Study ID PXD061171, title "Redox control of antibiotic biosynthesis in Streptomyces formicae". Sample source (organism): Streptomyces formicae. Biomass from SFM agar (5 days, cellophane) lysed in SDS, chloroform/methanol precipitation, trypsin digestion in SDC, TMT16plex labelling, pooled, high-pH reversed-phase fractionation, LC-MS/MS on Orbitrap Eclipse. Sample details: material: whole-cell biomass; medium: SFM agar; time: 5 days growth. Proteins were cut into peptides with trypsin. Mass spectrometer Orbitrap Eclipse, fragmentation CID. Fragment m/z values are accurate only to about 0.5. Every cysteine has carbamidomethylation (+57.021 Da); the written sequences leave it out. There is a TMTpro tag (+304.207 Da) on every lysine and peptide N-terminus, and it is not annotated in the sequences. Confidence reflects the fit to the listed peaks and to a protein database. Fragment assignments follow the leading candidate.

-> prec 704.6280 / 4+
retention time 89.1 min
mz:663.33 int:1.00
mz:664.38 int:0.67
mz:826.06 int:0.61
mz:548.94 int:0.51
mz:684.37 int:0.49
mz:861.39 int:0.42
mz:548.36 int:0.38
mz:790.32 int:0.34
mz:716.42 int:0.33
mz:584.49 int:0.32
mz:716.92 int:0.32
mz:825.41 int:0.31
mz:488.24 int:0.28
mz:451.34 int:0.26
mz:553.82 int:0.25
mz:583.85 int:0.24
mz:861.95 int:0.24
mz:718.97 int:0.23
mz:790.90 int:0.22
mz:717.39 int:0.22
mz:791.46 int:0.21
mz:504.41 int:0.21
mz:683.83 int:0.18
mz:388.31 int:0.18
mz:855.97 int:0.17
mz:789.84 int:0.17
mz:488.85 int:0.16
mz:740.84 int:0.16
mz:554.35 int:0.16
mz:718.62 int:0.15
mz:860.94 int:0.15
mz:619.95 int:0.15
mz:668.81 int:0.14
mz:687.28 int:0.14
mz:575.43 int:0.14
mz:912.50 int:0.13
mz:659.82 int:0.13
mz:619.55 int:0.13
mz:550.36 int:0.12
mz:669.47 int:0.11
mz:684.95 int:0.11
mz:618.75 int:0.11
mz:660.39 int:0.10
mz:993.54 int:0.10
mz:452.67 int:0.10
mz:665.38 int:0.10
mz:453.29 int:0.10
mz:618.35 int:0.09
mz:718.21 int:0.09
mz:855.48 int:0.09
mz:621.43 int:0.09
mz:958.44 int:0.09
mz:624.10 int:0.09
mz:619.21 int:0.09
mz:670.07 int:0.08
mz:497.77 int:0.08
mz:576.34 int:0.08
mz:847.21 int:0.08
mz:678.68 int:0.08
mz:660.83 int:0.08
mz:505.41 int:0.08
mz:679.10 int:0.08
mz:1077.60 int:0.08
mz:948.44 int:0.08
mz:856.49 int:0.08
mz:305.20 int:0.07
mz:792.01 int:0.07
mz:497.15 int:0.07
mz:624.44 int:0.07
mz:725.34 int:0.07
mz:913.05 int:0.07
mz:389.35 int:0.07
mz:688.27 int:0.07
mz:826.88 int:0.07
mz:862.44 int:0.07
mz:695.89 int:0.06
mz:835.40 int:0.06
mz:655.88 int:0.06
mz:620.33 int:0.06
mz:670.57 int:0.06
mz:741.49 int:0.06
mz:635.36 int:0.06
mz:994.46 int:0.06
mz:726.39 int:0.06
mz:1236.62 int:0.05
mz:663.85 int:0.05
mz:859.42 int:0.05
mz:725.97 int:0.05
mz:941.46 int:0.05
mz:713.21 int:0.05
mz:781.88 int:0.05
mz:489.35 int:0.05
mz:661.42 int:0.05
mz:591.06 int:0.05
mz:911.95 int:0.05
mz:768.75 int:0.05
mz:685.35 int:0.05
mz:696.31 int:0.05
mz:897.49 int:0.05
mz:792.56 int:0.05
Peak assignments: 663.33: y(5), 583.85: y(7)++, 619.55: y(8)++, 740.84: y(10)++, 790.90: y(11)++, 855.97: y(12)++, 912.50: y(13)++, 548.36: b(2), 635.36: b(3), 835.40: b(5), 993.54: b(7), 668.81: b(10)++, 725.34: b(11)++, 790.32: b(12)++, 825.41: b(13)++, 861.39: b(14)++, 716.42: b(11)-H2O++, 618.35: b(3)-NH3 or b(9)++, 994.46: b(7) 13C
Top hit: DQSAESALETLEAAKPYLDR (0.99)
Molecular formula: C110[13C]14H201N27[15N]4O42 | Theoretical neutral mass: 2814.4896 Da | Precursor mass error: -2.4 ppm | Share of listed intensity explained: 29% | Bonds covered: 12 of 19 | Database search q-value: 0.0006 | Protein: Adenine deaminase (KY5_2662c, A0A291Q7C1) | Residues: 135-154 | Species: Streptomyces formicae | Residues the ladder does not order: D1-Q2, A4-E5, S6-A7, P16-R20